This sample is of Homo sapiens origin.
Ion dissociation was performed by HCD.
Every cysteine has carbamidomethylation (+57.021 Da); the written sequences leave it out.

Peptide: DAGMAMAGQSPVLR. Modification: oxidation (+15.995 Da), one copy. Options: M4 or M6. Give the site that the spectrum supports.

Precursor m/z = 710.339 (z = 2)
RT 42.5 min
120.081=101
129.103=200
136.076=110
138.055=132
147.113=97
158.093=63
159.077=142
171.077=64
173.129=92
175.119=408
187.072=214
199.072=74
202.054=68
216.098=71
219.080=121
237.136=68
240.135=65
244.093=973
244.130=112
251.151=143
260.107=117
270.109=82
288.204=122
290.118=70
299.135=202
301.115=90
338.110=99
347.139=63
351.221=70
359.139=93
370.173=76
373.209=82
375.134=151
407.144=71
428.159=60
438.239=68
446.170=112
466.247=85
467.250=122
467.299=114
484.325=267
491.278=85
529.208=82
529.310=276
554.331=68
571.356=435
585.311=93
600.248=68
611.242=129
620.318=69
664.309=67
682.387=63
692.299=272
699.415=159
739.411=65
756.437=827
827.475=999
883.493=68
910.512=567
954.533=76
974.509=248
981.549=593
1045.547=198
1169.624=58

The modification must be on M6, not on M4, to fit b4 at 375.134, y9 at 974.509 and y10 at 1045.547. The residue carrying it is M6: DAGMAM(+15.99)AGQSPVLR.

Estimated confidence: almost certain
What each peak is:
175.119 y1
288.204 y2
484.325 y4
571.356 y5
699.415 y6
756.437 y7
827.475 y8
974.509 y9
1045.547 y10
187.072 b2
244.093 b3
375.134 b4
446.170 b5
158.093 y1-NH3
467.299 y4-NH3
554.331 y5-NH3
682.387 y6-NH3
739.411 y7-NH3
910.512 y9-CH4SO
981.549 y10-CH4SO
428.159 b5-H2O
529.208 b6-CH4SO
600.248 b7-CH4SO
159.077 a2
216.098 a3
347.139 a4
219.080 int AM(+15.99)
260.107 int AGM
290.118 int AM(+15.99)A
370.173 int GQSP
407.144 int GMAM(+15.99)